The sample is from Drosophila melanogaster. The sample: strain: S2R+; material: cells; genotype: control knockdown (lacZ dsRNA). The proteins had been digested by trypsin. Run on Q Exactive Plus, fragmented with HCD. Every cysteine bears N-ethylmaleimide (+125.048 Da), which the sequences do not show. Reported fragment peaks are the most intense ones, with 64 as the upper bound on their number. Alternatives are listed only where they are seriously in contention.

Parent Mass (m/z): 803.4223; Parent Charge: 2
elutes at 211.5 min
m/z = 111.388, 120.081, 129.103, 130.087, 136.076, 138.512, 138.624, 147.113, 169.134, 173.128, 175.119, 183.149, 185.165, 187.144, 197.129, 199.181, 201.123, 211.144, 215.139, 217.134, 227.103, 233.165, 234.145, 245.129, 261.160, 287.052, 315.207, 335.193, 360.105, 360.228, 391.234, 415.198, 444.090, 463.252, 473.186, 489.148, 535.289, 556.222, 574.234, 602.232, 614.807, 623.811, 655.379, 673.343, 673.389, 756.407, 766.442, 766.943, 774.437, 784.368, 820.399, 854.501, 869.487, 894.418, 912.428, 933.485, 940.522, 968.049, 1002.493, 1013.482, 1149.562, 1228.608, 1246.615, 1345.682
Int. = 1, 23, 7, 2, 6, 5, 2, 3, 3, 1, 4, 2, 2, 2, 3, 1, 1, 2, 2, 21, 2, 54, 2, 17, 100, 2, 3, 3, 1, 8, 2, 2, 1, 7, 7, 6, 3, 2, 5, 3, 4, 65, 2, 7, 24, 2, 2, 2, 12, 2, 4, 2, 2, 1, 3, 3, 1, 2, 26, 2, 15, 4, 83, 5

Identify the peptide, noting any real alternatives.
FLVPFCTPIGATSK
Assignment confidence: firm, 99%

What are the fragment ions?
147.113 y1, 234.145 y2, 335.193 y3, 463.252 y5, 673.389 y7, 774.437 y8, 1002.493 y9, 1149.562 y10, 1246.615 y11, 623.811 y11++, 1345.682 y12, 673.343 y12++, 261.160 b2, 360.228 b3, 129.103 y1-H2O, 130.087 y1-NH3, 655.379 y7-H2O, 1228.608 y11-H2O, 614.807 y11-H2O++, 233.165 a2, 169.134 int. VP-CO, 183.149 int. PI-CO, 197.129 int. VP, 211.144 int. PI, 217.134 int. PF-CO, 245.129 int. PF, 473.186 int. PFC, 574.234 int. PFCT, 784.368 int. PFCTPI, 120.081 imm. F

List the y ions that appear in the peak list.
y1, y2, y3, y5, y7, y8, y9, y10, y11 and y12.

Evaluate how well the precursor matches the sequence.
The calculated m/z equals 803.4209; accordingly, the error equals +1.7 ppm.

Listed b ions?
b2 and b3.

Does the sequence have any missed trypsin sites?
No missed sites.